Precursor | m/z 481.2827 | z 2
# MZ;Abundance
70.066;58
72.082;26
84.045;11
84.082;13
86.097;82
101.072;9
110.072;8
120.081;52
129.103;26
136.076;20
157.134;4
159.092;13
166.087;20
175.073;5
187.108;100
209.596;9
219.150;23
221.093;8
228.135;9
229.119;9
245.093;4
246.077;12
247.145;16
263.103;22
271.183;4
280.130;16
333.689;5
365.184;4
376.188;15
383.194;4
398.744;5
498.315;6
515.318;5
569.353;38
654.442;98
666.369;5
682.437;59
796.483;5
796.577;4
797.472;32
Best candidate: GRKGVAINF
Reliability: confident
Other candidates: none in contention
PTMs: none; Precursor mass error: +0.4 ppm; Cleavages seen: 4 of 8; Stretches of unproven order: G1-V5
Fragment matches: y1 (166.087), y2 (280.130), b5 (498.315), b6 (569.353), b7 (682.437), b8 (796.483), b8++ (398.744), y2-NH3 (263.103), y3-NH3 (376.188), a7 (654.442), internal GVA (228.135), imm(V) (72.082), imm(K-NH3) (84.082), imm(L/I) (86.097), imm(F) (120.081)

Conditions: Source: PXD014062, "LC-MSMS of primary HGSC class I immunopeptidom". This one is from Homo sapiens. Sample details: material: ovarian tumor tissue; clinical group: high-grade serous ovarian carcinoma; extract: MHC class I immunoprecipitated peptides (W6/32). No digest: the peptides were measured without adding a protease. The mass spectrometer was Q Exactive HF.